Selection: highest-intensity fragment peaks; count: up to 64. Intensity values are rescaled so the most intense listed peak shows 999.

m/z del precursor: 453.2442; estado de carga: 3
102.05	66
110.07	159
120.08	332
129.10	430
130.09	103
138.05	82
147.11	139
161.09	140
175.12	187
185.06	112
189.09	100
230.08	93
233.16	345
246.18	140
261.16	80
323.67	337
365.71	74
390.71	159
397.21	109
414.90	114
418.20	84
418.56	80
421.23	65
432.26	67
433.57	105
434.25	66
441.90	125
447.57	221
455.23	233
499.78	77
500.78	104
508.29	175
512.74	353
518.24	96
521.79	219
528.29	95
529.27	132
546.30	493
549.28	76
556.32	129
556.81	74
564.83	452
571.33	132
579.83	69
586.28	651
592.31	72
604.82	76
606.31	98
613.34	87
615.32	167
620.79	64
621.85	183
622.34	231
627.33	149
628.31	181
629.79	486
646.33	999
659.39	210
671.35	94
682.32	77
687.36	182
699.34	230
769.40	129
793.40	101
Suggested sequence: DNLREALNREK (high, 99%)
Calculated monoisotopic mass: 1356.7110 Da | Precursor mass error: -0.2 ppm | Explained intensity: 38% | Bonds covered: 8 of 10 | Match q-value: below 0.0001 | Protein: Transcriptional repressor NrdR (nrdR, B2UQD6) | Organism: Akkermansia muciniphila | Order not fixed by the main ion series: R4-E5, R9-E10
Peak identities: {"immonium E": 102.05, "y1-H2O": 129.10, "y1-NH3": 130.09, "y1": 147.11, "b2": 230.08, "y6^2+": 365.71, "y10^3+": 414.90, "y7-H2O^2+": 421.23, "y3": 432.26, "parent-NH3^3+": 447.57, "b8-NH3^2+": 455.23, "y8-NH3^2+": 499.78, "y8^2+": 508.29, "y4-H2O": 528.29, "y4-NH3": 529.27, "y4": 546.30, "y9-NH3^2+": 556.32, "y9^2+": 564.83, "b10^2+": 606.31, "y10-NH3^2+": 613.34, "y10^2+": 621.85, "b5": 628.31, "y5": 659.39, "a6": 671.35, "b6-NH3": 682.32, "b6": 699.34}

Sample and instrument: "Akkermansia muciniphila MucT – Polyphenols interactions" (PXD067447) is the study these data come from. Origin (species): Akkermansia muciniphila ATCC BAA-835. The proteins had been digested by trypsin. Which instrument and fragmentation? Orbitrap Exploris 480 and HCD.